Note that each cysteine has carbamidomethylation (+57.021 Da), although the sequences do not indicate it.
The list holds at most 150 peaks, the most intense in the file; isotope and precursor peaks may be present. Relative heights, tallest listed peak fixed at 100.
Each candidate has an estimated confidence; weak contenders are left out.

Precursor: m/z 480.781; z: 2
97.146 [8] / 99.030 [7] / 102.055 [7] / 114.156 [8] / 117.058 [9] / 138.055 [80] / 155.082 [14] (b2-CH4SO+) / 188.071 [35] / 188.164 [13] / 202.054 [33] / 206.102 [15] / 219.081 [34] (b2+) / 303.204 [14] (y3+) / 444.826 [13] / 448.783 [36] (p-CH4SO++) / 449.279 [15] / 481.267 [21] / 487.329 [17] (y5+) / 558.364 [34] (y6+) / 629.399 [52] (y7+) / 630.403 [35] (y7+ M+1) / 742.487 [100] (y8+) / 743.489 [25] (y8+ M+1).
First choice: AM[+15.9949]LAAALGVK, 99%
Mods: oxidation on M2
Formula: C42H77N11O12S
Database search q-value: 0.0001
Protein: Penicillin-binding protein A (pbpA, A0A0D8FUB7)

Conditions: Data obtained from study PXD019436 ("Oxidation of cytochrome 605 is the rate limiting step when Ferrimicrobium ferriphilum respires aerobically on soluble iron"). Sample from Ferrimicrobium acidiphilum DSM 19497. Recorded for this sample: strain: DSM 19497; material: cells. The sample was digested using trypsin. The mass spectrometer used was Orbitrap Fusion, with HCD as the fragmentation method.